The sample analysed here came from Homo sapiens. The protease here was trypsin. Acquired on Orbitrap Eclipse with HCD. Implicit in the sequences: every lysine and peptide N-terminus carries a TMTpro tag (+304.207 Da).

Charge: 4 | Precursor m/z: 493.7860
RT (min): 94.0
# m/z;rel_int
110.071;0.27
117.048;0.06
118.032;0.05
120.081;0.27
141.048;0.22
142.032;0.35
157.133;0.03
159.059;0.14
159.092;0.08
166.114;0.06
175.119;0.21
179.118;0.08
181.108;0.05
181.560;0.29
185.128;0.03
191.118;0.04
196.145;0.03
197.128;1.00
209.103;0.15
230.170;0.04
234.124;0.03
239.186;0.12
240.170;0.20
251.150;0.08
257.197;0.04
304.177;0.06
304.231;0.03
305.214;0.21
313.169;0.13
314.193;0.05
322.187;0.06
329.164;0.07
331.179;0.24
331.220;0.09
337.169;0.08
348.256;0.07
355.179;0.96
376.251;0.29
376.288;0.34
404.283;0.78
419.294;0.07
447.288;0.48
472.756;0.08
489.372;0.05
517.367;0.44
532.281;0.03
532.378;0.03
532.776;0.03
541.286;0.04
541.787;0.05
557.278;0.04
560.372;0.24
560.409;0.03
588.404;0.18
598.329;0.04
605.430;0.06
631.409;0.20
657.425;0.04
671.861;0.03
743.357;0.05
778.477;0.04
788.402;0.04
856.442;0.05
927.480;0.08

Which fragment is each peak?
{"175.119": "y1", "331.220": "y2", "166.114": "y2++", "472.756": "y7++", "541.286": "y8++", "376.251": "b1", "447.288": "b2", "560.372": "b3", "631.409": "b4", "778.477": "b5", "314.193": "y2-NH3", "557.278": "y4-NH3", "743.357": "y5-NH3", "856.442": "y6-NH3", "927.480": "y7-NH3", "532.281": "y8-H2O++", "532.776": "y8-NH3++", "348.256": "a1", "419.294": "a2", "532.378": "a3", "322.187": "int LHA", "110.071": "imm. H", "120.081": "imm. F", "159.092": "imm. W", "305.214": "cleaved tag", "541.787": "y8++ 13C"}

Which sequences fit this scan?
AAIAFLHALWQDRR (0.99)